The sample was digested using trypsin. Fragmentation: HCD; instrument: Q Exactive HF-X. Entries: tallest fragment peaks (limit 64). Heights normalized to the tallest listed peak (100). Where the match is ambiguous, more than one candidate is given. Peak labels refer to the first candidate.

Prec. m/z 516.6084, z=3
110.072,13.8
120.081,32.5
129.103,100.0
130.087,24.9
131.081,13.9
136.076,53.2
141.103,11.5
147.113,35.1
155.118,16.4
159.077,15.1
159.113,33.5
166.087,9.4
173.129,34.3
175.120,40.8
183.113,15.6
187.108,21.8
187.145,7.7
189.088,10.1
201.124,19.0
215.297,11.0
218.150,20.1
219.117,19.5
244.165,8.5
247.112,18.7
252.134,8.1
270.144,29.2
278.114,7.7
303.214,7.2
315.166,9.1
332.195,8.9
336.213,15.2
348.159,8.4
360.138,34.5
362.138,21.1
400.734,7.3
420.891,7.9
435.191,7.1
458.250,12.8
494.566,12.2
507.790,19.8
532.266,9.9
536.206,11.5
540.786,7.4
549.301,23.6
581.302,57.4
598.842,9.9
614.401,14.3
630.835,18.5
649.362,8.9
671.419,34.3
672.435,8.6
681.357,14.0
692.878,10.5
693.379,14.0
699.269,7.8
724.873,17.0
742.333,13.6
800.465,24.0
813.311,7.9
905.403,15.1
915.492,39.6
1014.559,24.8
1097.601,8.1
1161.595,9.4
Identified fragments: 581.302 (y10++); 175.120 (y1); 915.492 (y8); 671.419 (y6); 159.113 (a2); 270.144 (b3-H2O); 1014.559 (y9); 800.465 (y7); 549.301 (y10-CH4SO++); 187.108 (b2); 362.138 (int(M(ox)VD)); 507.790 (y9++); 630.835 (y11++); 724.873 (y13++); 336.213 (y6++); 614.401 (y5); 681.357 (y12++); 693.379 (y13-CH4SO++ isotope); 458.250 (y8++); 692.878 (y13-CH4SO++); 1161.595 (y10); 649.362 (y12-CH4SO++); 348.159 (int(TVM(ox))); 1097.601 (y10-CH4SO); 420.891 (y11+++); 400.734 (y7++); 303.214 (y2); 435.191 (int(STVM(ox)))
Rank 1: VSTVM(ox)VDEGPTLKR
Estimated probability: 0.99
Elemental formula: C65H114N18O23S | Theoretical neutral mass: 1546.8025 Da | Mass error: +0.6 ppm | Share of listed intensity explained: 45% | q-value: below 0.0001 | Stretches of unproven order: P10-L12